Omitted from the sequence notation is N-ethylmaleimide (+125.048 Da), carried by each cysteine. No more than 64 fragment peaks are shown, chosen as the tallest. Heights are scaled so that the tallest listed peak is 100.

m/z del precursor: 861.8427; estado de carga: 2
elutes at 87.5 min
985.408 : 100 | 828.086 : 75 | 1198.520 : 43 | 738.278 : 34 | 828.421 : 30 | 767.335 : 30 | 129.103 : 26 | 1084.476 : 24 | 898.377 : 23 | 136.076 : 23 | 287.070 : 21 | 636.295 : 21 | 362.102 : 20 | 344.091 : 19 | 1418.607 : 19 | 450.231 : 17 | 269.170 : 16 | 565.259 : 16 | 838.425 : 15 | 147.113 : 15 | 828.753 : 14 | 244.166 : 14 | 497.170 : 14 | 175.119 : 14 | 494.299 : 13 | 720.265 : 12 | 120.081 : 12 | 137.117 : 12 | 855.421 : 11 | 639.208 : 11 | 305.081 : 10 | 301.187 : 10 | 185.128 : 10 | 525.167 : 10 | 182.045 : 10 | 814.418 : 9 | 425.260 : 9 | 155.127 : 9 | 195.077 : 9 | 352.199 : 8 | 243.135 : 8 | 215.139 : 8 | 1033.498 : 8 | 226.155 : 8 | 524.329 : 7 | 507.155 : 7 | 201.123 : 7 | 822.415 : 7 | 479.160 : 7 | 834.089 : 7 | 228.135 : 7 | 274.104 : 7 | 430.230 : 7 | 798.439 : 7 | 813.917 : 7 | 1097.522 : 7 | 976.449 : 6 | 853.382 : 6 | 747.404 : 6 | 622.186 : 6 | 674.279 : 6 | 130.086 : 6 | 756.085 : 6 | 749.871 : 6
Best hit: (+42.01)-DM(+15.99)GYNVSMMADSTSR
Confidence in the match: favoured, 65%
Alternative assignments: something unlisted [outside chance, 35%]
Observed mass: 1721.671 Da
Annotation: 985.408: y9, 1198.520: y11, 738.278: b6, 767.335: y7, 1084.476: y10, 898.377: y8, 136.076: Y immonium, 287.070: b2-H2O, 636.295: y6, 362.102: b3, 344.091: b3-H2O, 1418.607: y13, 450.231: y4, 565.259: y5, 497.170: a4, 175.119: y1, 720.265: b6-H2O, 639.208: b5, 305.081: b2, 525.167: b4, 507.155: b4-H2O, 274.104: int ADS, 622.186: b5-NH3, 674.279: b6-CH4SO

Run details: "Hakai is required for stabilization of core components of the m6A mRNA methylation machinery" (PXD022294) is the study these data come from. Species: Drosophila melanogaster. Recorded for this sample: strain: S2R+; material: cells; silac mix: Hakai knockdown (heavy) vs lacZ control knockdown (light), forward. Digestion protease: trypsin. For these measurements the instrument was Q Exactive Plus and fragmentation was done by HCD.